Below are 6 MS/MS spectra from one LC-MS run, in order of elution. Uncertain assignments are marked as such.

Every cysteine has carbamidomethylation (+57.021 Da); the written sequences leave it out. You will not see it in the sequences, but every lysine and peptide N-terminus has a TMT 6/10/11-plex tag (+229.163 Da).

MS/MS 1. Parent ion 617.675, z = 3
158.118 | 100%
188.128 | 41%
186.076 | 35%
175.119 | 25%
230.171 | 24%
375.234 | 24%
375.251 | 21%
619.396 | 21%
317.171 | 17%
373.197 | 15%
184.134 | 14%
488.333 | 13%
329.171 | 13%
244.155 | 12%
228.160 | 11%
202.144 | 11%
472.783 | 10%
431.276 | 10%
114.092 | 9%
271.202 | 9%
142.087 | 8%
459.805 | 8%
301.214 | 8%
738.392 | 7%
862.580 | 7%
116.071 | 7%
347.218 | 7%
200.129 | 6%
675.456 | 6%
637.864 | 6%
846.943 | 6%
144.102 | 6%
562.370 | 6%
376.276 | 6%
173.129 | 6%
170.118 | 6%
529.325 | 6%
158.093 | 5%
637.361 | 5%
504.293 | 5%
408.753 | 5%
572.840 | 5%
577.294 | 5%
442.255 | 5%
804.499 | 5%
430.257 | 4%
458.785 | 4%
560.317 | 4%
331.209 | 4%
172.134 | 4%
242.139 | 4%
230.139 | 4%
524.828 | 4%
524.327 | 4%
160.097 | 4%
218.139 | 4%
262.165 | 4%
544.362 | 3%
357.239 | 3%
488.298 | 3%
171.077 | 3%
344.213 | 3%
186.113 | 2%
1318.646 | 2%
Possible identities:
1. NNKELSESN(+0.98)TVR as its M+1 isotope (confidence 0.60)
Observed mass: 1850.003 Da (M+1 peak)
Peak annotations: 158.093 -> y1-NH3, 175.119 -> y1, 230.171 -> whole tag, 344.213 -> b1, 375.234 -> y3, 430.257 -> a2, 472.783 -> b4++, 529.325 -> b5++, 572.840 -> b6++, 577.294 -> y5, 637.361 -> b7++, 637.864 -> b7++ isotope, 738.392 -> b9++

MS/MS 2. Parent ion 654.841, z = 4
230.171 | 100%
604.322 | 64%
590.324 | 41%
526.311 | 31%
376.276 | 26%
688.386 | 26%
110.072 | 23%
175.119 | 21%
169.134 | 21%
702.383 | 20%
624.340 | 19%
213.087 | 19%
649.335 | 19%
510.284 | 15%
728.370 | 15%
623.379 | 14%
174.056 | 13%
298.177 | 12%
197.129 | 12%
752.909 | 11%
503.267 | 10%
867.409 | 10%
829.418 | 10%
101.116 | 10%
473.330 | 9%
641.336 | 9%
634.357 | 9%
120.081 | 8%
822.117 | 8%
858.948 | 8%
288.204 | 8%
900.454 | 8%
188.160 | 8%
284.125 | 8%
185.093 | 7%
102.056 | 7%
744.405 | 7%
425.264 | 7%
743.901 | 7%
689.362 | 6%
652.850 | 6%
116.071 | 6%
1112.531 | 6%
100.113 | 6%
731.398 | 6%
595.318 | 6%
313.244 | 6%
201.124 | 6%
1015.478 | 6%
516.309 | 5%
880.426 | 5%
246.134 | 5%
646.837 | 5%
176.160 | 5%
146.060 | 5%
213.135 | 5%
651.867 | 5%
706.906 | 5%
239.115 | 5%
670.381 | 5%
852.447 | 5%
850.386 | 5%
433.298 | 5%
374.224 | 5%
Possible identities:
1. GSEEW(+31.99)KPVTPDATSDTHLR (confidence 0.90)
Bond coverage: 16 of 18
Observed mass: 2615.335 Da
Peak annotations: 102.056 -> imm(E), 110.072 -> imm(H), 175.119 -> y1, 213.135 -> y3++, 230.171 -> whole tag, 284.125 -> internal PDA, 288.204 -> y2, 298.177 -> internal PVT, 374.224 -> b2, 425.264 -> y3, 503.267 -> b3, 526.311 -> y4, 595.318 -> b6-H2O++, 604.322 -> b6++, 641.336 -> y5, 652.850 -> b7++, 702.383 -> b8++, 728.370 -> y6, 743.901 -> b9-H2O++, 744.405 -> b9-H2O++ isotope, 752.909 -> b9++, 829.418 -> y7, 850.386 -> b5, 858.948 -> b11++, 900.454 -> y8, 1015.478 -> y9, 1112.531 -> y10

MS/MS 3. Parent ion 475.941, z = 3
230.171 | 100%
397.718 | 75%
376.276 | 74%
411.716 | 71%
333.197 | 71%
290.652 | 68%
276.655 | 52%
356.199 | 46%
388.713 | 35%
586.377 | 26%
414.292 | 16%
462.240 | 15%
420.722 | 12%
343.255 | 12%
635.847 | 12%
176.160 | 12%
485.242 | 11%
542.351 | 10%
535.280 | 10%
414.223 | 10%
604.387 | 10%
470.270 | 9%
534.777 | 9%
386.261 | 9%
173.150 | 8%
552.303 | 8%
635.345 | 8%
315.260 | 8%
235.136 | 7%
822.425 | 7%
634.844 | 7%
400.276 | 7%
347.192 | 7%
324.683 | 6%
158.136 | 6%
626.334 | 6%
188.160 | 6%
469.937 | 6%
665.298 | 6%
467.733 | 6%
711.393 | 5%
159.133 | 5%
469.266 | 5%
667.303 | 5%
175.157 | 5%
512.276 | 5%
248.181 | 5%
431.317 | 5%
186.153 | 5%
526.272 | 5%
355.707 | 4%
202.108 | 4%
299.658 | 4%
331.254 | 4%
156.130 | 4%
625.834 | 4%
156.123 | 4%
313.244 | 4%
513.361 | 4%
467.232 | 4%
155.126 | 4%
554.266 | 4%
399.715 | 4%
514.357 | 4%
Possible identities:
1. IAQLEEVK with a calcium ion in place of two protons (+37.947 Da) (unlocalised) (confidence 0.90)
Observed mass: 1424.801 Da
Peak annotations: 230.171 -> whole tag, 315.260 -> a1, 343.255 -> b1, 376.276 -> y1, 414.292 -> b2, 469.937 -> p-H2O+++, 470.270 -> p-H2O+++ isotope, 514.357 -> a3, 542.351 -> b3, 586.377 -> y3-H2O, 604.387 -> y3, 822.425 -> b5

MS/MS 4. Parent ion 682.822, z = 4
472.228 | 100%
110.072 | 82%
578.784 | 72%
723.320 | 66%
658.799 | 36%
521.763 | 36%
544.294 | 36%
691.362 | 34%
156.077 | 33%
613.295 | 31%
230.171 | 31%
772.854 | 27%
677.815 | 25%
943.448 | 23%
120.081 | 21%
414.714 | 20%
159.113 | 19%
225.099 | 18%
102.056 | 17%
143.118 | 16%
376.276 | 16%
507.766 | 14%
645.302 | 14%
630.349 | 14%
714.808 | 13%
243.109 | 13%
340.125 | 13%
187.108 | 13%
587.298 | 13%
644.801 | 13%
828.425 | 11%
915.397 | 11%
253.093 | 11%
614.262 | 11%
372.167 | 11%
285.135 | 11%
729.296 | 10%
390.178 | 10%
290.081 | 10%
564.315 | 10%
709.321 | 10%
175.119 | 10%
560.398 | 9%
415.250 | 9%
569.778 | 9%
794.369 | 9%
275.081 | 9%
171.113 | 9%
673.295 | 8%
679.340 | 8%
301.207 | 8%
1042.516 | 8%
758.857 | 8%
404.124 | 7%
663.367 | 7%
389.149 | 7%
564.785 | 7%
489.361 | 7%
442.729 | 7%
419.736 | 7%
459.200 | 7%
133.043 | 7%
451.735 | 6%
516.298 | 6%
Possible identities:
1. ANEFHDVNCEVVAVSVDSHFSH (confidence 0.99)
Bond coverage: 16 of 21
Observed mass: 2727.259 Da
Peak annotations: 102.056 -> imm(E), 110.072 -> imm(H), 120.081 -> imm(F), 133.043 -> imm(C(cam)), 143.118 -> internal VA-CO, 156.077 -> y1, 159.113 -> internal VS-CO, 171.113 -> internal VA, 187.108 -> internal VS, 225.099 -> y2-H2O, 230.171 -> whole tag, 243.109 -> y2, 253.093 -> internal HD, 275.081 -> internal NC, 285.135 -> internal FH, 290.081 -> internal CE, 301.207 -> b1, 340.125 -> internal DSH, 372.167 -> y3-H2O, 389.149 -> internal CEV, 390.178 -> y3, 404.124 -> internal NCE, 414.714 -> b5++, 415.250 -> b2, 459.200 -> internal SHFS, 472.228 -> b6++, 516.298 -> a3, 521.763 -> b7++, 544.294 -> b3, 569.778 -> b8-H2O++, 578.784 -> b8++, 658.799 -> b9++, 663.367 -> a4, 691.362 -> b4, 714.808 -> b10-NH3++, 723.320 -> b10++, 729.296 -> y6, 772.854 -> b11++, 828.425 -> b5, 915.397 -> y8, 943.448 -> b6, 1042.516 -> b7

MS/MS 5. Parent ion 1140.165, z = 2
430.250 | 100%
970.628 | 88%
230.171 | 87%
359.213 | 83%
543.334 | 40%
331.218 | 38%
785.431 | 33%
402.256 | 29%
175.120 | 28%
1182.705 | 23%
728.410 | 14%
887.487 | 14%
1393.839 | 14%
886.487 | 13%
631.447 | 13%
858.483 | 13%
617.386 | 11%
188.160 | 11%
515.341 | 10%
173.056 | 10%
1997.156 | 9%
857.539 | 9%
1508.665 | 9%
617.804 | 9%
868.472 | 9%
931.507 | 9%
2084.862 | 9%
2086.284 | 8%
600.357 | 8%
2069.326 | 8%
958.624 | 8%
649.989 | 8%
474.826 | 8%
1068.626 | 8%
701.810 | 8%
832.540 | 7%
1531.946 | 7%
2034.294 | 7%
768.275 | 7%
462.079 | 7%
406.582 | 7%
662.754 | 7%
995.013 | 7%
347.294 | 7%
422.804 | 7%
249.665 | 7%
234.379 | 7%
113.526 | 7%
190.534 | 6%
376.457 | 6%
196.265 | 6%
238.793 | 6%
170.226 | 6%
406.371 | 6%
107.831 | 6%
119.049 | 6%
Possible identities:
1. EAIGQGTPIPDLPEVKR as its M+1 isotope (confidence 0.99)
Bond coverage: 12 of 16
Observed mass: 2278.315 Da (M+1 peak)
Peak annotations: 175.120 -> y1, 230.171 -> whole tag, 331.218 -> a1, 359.213 -> b1, 402.256 -> a2, 430.250 -> b2, 515.341 -> a3, 543.334 -> b3, 600.357 -> b4, 631.447 -> y3, 728.410 -> b5, 785.431 -> b6, 857.539 -> y5, 868.472 -> b7-H2O, 886.487 -> b7, 887.487 -> b7 isotope, 970.628 -> y6, 1068.626 -> y7-NH3, 1182.705 -> y8

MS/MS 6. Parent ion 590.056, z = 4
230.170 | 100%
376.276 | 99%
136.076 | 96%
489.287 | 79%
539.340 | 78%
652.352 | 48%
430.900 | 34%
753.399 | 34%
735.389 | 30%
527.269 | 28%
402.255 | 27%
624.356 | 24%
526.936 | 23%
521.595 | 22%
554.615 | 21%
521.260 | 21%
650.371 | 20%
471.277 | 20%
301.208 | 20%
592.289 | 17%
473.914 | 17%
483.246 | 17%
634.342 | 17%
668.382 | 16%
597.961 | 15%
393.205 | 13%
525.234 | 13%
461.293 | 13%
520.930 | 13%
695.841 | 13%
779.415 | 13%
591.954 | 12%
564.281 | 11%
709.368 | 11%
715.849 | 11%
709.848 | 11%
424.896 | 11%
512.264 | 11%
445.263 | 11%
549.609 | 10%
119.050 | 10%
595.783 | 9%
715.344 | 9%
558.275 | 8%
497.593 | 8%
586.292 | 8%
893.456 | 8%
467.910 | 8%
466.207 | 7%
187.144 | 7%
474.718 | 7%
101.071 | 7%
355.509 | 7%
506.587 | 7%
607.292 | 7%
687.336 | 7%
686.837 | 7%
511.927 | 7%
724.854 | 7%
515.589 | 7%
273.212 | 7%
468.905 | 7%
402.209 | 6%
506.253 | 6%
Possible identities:
1. ATSYTITSLIENQEYK plus a calcium ion in place of two protons (+37.947 Da), site not determined (confidence 0.90)
Observed mass: 2356.195 Da
Peak annotations: 101.071 -> imm(Q), 136.076 -> imm(Y), 230.170 -> whole tag, 273.212 -> a1, 301.208 -> b1, 376.276 -> y1, 402.255 -> b2, 461.293 -> a3, 466.207 -> y5-NH3++, 471.277 -> b3-H2O, 474.718 -> y5++, 489.287 -> b3, 539.340 -> y2, 595.783 -> y7++, 624.356 -> a4, 634.342 -> b4-H2O, 652.352 -> b4, 686.837 -> y9-H2O++, 687.336 -> y9-H2O++ isotope, 695.841 -> y9++, 735.389 -> b5-H2O, 753.399 -> b5

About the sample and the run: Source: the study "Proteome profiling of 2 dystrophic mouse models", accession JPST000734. Sample origin: Mus musculus. Sample details: strain: C57BL/6 background; material: tibialis anterior muscle; health: mixed: healthy and Duchenne muscular dystrophy models; time: 80 weeks of age; multiplexed genotypes: wild type, mdx, mdx52 (3 mice each); fraction: IEF fraction 56. Proteolytic enzyme: trypsin. For these measurements the instrument was Q Exactive and fragmentation was done by HCD.